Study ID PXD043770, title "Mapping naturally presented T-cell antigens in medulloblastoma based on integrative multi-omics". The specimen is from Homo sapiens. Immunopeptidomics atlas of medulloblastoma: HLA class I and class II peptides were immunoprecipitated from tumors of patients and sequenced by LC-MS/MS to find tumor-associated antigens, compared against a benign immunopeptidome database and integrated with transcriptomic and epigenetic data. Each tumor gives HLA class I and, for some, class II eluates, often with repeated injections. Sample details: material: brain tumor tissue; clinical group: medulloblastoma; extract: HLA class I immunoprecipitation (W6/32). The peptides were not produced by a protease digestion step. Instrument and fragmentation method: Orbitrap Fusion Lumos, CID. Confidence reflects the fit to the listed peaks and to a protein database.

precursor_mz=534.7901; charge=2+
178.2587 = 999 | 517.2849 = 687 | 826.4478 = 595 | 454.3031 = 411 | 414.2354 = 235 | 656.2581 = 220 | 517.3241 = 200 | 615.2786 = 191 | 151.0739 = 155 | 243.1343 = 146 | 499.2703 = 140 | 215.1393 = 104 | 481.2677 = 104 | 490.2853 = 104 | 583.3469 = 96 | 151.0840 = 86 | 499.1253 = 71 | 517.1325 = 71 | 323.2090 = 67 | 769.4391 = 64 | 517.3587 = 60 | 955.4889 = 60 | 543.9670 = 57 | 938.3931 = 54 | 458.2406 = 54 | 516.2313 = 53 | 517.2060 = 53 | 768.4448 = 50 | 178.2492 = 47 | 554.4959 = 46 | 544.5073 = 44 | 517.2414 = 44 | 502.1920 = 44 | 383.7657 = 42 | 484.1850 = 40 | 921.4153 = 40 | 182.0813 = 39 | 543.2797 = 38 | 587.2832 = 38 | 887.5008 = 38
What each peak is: 454.3031 y4; 583.3469 y5 +E; 826.4478 y7 +GW; 955.4889 y8 +E; 243.1343 b2 +IE; 615.2786 b5 +GWE; 215.1393 a2; 587.2832 a5; 323.2090 internal PPK; 502.1920 internal EGWE
Best hit: IEGWEPPKL
Estimated confidence: near certain, 99%
Modifications: none
Chemical formula: C51H77N11O14
Calculated monoisotopic mass: 1067.5651 Da
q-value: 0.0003
Source protein: Testis development-related protein (TDRP, Q86YL5)
Residues: 106-114
Order taken from the database: G3-W4, P6-L9